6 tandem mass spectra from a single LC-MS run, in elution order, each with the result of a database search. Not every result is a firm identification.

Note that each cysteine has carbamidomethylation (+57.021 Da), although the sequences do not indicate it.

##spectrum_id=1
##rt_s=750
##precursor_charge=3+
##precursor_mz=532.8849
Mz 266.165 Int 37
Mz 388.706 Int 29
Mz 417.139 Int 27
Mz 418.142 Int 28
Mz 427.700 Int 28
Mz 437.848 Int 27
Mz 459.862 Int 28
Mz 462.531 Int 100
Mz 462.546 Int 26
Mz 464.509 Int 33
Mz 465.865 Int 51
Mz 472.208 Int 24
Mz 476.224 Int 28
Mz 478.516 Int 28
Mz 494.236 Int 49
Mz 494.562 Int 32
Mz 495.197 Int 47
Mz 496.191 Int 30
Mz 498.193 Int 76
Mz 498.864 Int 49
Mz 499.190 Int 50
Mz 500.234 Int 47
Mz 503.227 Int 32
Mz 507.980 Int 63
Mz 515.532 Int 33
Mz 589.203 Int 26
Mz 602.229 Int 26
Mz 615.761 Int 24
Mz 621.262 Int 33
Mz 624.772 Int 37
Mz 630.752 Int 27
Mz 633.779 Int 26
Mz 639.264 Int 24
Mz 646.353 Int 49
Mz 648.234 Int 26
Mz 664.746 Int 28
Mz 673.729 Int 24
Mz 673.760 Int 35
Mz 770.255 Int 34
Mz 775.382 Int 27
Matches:
1. LHS(ph)SSDDEDDRLK - 55%
2. LHSSS(ph)DDEDDRLK - 25%
3. LHSS(ph)SDDEDDRLK - 15%
The doubt is over which residue is modified.
Peak assignments (best match):
* 266.17 = y4++
* 646.35 = y5
* 775.38 = y6
* 503.23 = y8++
* 673.76 = y11++
* 418.14 = b3
* 624.77 = y11-H3PO4++
* 664.75 = y11-H2O++
* 494.24 = b5-H3PO4
* 500.23 = precursor-H3PO4+++

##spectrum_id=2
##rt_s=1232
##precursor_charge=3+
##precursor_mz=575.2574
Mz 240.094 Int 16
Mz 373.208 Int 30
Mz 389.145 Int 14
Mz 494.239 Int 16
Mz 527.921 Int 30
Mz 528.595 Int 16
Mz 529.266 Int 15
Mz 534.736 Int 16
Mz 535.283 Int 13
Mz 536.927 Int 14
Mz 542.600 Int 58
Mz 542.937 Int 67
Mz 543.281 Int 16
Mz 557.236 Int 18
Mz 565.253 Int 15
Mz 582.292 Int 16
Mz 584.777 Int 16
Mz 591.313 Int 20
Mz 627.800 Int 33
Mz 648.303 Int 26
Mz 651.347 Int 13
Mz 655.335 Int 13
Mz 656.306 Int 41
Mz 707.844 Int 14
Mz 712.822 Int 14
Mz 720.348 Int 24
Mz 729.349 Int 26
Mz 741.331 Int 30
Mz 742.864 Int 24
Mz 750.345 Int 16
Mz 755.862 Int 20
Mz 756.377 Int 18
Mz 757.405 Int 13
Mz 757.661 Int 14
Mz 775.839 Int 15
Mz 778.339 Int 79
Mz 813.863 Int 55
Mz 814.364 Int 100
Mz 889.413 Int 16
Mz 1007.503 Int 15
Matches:
1. PAMEQVSSRPTS(ph)PEK - 60%
2. PAMEQVSS(ph)RPTSPEK - 20%
3. PAMEQVS(ph)SRPTSPEK - 10%
4. PAMEQVSSRPT(ph)SPEK - 5%
The doubt is over which residue is modified.
Peak assignments (best match):
* 373.21 = y3
* 534.74 = y9++
* 648.30 = y11++
* 712.82 = y12++
* 778.34 = y13++
* 813.86 = y14++
* 557.24 = b5
* 656.31 = b6
* 543.28 = y5-H3PO4
* 535.28 = y10-H3PO4++
* 729.35 = y13-H3PO4++
* 542.60 = precursor-H3PO4+++
* 542.94 = precursor-H3PO4+++ iso1
* 814.36 = y14++ iso1

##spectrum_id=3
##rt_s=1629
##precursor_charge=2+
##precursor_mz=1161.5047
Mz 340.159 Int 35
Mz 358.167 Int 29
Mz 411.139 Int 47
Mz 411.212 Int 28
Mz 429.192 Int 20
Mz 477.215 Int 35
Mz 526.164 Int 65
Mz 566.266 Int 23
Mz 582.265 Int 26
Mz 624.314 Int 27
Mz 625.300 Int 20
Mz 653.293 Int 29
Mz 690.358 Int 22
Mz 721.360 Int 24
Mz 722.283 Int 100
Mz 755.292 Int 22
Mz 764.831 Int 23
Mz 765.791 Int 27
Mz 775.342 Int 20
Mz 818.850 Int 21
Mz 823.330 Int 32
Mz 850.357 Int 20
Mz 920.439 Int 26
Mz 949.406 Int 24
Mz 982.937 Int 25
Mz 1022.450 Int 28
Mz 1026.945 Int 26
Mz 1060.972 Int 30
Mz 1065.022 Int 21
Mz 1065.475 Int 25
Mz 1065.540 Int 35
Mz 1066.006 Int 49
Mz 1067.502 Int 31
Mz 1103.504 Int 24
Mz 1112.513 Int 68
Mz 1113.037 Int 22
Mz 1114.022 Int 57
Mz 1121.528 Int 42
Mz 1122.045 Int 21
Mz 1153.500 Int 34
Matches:
1. RS(ph)SDPVPGPPADTQPSASHPGGQ - 30%
2. RSS(ph)DPVPGPPADTQPSASHPGGQ - 20%
The doubt is over which residue is modified.
Peak assignments (best match):
* 358.17 = y4
* 582.27 = y6
* 653.29 = y7
* 411.14 = b3
* 526.16 = b4
* 722.28 = b6
* 982.94 = b19++
* 340.16 = y4-H2O
* 624.31 = b6-H3PO4
* 721.36 = b7-H3PO4
* 1022.45 = b20-H2O++
* 1112.51 = precursor-H3PO4++

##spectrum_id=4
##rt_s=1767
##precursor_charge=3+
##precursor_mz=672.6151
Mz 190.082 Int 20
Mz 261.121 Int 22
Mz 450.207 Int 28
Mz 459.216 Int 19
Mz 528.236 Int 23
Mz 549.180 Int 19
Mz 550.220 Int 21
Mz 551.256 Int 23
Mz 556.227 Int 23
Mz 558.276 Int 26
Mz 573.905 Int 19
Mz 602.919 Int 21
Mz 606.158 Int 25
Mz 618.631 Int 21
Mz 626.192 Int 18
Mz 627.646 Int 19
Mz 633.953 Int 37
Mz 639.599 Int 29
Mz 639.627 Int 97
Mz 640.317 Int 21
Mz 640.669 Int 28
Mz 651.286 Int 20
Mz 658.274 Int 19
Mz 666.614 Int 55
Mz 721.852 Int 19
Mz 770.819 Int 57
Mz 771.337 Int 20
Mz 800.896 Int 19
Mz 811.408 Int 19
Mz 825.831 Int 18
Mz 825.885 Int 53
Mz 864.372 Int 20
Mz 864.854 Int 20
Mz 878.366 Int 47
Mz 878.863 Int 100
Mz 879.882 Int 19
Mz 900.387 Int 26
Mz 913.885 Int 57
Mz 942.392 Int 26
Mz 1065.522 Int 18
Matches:
1. SHTSEGAHLDIT(ph)PNSGAAGN - 35%
2. S(ph)HTSEGAHLDITPNSGAAGN - 10%
3. SHTS(ph)EGAHLDITPNSGAAGN - 5%
The doubt is over which residue is modified.
Peak assignments (best match):
* 190.08 = y2
* 261.12 = y3
* 770.82 = b14++
* 878.37 = b17++
* 913.89 = b18++
* 942.39 = b19++
* 666.61 = precursor-H2O+++

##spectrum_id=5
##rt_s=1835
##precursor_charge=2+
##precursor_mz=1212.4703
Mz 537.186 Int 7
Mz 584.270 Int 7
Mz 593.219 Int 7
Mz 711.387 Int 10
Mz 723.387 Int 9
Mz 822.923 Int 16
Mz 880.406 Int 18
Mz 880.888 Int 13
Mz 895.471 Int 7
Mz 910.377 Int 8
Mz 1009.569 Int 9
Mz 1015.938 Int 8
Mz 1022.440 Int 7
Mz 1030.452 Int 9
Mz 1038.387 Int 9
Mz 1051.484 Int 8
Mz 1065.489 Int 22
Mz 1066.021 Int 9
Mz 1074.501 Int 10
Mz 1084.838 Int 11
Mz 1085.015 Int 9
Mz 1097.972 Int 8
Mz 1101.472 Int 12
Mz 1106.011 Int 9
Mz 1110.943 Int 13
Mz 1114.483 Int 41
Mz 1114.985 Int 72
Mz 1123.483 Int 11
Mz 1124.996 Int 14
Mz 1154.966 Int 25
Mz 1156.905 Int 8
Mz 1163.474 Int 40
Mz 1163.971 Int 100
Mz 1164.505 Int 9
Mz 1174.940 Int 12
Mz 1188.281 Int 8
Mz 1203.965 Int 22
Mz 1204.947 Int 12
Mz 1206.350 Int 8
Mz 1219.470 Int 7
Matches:
1. TNS(ph)S(ph)DSERS(ph)PDLGHSTQIPR - 15%
2. T(ph)NS(ph)SDSERS(ph)PDLGHSTQIPR - 15%
3. T(ph)NSS(ph)DSERS(ph)PDLGHSTQIPR - 10%
The doubt is over which residue is modified.
Peak assignments (best match):
* 895.47 = y8
* 880.41 = y15++
* 723.39 = y13-H3PO4++
* 1163.47 = precursor-H3PO4++
* 1203.97 = precursor-NH3++
* 1163.97 = precursor-H3PO4++ iso1

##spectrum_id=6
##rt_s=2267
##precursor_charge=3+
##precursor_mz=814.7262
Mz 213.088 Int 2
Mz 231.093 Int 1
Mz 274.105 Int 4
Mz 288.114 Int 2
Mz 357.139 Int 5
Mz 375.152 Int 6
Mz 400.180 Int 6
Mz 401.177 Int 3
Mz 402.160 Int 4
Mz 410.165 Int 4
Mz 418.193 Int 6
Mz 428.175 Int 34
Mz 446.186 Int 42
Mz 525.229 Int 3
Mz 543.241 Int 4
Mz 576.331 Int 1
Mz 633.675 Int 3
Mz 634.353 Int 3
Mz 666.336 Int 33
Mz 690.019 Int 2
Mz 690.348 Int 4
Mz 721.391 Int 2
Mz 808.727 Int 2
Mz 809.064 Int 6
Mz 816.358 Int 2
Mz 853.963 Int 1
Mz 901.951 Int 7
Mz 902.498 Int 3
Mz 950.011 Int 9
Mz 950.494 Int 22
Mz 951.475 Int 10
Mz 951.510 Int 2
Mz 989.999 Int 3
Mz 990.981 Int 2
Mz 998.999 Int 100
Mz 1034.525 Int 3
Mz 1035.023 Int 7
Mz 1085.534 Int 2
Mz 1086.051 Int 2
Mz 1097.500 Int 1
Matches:
1. SGETAPPPPS(ph)PVSEKPLDTISQK - 75%
2. SGETAPPPPSPVS(ph)EKPLDTISQK - 10%
The doubt is over which residue is modified.
Peak assignments (best match):
* 576.33 = y5
* 721.39 = y13++
* 901.95 = y16++
* 950.49 = y17++
* 999.00 = y18++
* 1034.53 = y19++
* 274.11 = b3
* 375.15 = b4
* 446.19 = b5
* 543.24 = b6
* 950.01 = y18-H3PO4++
* 990.00 = y18-H2O++
* 357.14 = b4-H2O
* 428.18 = b5-H2O
* 525.23 = b6-H2O
* 418.19 = a5
* 808.73 = precursor-H2O+++
* 809.06 = precursor-NH3+++
* 1035.02 = y19++ iso1

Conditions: Biological source: Homo sapiens. Proteolysis: trypsin. MS instrument: autoflex.